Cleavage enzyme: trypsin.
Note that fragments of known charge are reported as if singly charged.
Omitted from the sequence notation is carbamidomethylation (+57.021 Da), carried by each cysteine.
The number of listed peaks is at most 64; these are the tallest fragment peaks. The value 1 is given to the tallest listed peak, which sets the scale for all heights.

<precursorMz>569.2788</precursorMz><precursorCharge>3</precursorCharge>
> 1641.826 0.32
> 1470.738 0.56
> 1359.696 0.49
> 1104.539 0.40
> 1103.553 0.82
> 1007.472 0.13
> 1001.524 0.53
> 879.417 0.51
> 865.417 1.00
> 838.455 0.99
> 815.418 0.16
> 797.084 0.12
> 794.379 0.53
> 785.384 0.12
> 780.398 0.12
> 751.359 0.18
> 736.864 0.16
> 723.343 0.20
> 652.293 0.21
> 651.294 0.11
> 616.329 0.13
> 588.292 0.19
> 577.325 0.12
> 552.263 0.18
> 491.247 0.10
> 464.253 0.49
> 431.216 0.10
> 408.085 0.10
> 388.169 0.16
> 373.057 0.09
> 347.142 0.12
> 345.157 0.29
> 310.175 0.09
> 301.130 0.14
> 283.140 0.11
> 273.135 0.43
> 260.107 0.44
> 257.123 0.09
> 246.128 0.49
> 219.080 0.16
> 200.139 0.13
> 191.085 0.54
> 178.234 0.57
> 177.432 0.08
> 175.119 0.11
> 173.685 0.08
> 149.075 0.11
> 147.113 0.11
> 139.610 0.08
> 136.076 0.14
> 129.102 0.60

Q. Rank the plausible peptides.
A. M[Oxidation]AQGAKPGEGGELPGYK (secure)

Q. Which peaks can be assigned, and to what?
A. 147.113 = y1, 310.175 = y2, 464.253 = y4, 577.325 = y5, 1103.553 = y11, 552.263 = y11 2+, 616.329 = y12 2+, 1359.696 = y14, 219.080 = b2, 347.142 = b3, 129.102 = y1-H2O, 1470.738 = y15-NH3, 283.140 = b3-CH4SO, 191.085 = a2, 257.123 = internal-AQG, 136.076 = imm(Y)

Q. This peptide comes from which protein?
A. glutamate synthase (NADH) (LOC118262156, A0A9R0EEA1, Spodoptera frugiperda), residues 965 to 981 (not unique: other genes encoding it, 2).

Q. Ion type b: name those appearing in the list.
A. b2 and b3.

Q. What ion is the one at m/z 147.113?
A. The peak at m/z 147.113 is assigned to y1, which represents the last residue (K), charge 1+.